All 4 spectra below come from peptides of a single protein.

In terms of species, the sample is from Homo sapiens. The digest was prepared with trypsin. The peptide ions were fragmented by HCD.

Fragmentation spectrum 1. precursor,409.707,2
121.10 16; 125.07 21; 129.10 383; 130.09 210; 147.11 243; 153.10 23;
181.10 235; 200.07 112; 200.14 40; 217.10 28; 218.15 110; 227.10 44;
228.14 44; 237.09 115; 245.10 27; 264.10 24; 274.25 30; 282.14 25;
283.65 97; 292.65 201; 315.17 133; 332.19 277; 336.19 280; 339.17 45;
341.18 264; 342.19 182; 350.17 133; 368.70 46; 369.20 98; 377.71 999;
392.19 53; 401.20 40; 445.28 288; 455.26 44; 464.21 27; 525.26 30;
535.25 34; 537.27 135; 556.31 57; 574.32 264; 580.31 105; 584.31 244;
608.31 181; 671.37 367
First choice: M[+15.9949]PEINAK
How sure: 99%
Labelled peaks:
parent-64^2 377.71
y1-18 129.10
y6 671.37
y4 445.28
y6^2 336.19
y3 332.19
y5 574.32
y1 147.11
b2-64 181.10
y1-17 130.09
b6-64 608.31
b5-64 537.27
y3-17 315.17
y2 218.15
y5-18 556.31
y2-18 200.14
internal PEINA 525.26
a2 217.10
b2 245.10

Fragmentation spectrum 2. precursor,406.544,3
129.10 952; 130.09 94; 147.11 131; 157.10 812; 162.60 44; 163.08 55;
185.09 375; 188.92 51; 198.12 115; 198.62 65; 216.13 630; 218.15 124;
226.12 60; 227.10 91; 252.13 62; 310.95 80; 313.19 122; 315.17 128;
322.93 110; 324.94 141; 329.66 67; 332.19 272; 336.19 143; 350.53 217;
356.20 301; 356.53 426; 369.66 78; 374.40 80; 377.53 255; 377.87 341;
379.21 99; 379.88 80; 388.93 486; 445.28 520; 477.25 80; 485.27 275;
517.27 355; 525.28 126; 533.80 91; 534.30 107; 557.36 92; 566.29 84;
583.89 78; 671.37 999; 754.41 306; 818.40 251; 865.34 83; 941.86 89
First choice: SPSKM[+15.9949]PEINAK
How sure: 99%
Labelled peaks:
y6 671.37
y1-18 129.10
a2 157.10
y4 445.28
b2 185.09
y9^2 517.27
y10^3+i 377.87
y7-64 754.41
y9-64^2 485.27
y3 332.19
y10^3 377.53
y6^2 336.19
y1 147.11
y3-17 315.17
y2 218.15
internal PSK 313.19
y1-17 130.09

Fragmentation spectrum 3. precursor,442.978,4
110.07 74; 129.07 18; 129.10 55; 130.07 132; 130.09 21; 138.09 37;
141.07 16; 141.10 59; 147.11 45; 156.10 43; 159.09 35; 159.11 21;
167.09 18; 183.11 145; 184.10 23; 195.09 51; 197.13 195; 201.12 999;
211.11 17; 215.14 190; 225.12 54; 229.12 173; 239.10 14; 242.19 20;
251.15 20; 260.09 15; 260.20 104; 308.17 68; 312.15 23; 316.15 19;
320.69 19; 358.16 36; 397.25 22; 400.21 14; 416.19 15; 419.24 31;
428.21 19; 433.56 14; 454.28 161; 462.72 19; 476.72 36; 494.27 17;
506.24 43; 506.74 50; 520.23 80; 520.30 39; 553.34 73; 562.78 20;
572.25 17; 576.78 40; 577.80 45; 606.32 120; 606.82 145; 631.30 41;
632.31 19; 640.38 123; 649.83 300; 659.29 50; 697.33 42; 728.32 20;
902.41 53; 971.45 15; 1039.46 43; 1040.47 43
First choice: DLELSGDRGWSVGHLK
How sure: 99%
Labelled peaks:
a2 201.12
y12^2 649.83
b2 229.12
y4 454.28
y11^2+i 606.82
y6 640.38
y11^2 606.32
y2 260.20
Imm-H 110.07
y5 553.34
internal GHL 308.17
y1-18 129.10
internal GH 195.09
y1 147.11
y10^2 577.80
y9^2 520.30
b3 358.16
Imm-W 159.09
y3 397.25
y1-17 130.09
y2-18 242.19
internal HL 251.15
y6^2 320.69
internal GH-28 167.09
b2-18 211.11
internal SGD 260.09
internal SGDR 416.19
internal RGW 400.21
y12^3 433.56

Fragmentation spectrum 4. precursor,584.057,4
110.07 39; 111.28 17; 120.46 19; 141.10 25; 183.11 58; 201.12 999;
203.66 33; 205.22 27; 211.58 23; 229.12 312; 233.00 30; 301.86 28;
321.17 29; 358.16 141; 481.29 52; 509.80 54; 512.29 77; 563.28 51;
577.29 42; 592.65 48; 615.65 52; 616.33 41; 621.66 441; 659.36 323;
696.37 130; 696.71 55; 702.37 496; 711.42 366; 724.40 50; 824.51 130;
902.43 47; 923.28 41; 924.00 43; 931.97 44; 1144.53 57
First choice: DLELSGDRGWSVGHLKAHLSR
How sure: 99%
Labelled peaks:
a2 201.12
y19^3 702.37
y17^3 621.66
y6 711.42
y18^3 659.36
b2 229.12
b3 358.16
y7 824.51
y4 512.29
y9^2 509.80
y8^2 481.29
y13^2 724.40
y16^3 592.65
Imm-H 110.07

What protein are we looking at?
Homocysteine-responsive endoplasmic reticulum-resident ubiquitin-like domain member 1 protein (HERPUD1, Q15011).

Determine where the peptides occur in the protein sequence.
DLELSGDRGWSVGHLK (23-38), DLELSGDRGWSVGHLKAHLSR (23-43), SPSKMPEINAK (90-100), MPEINAK (94-100).

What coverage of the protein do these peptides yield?
The sequence coverage is 32 of 391 residues, equal to 8%.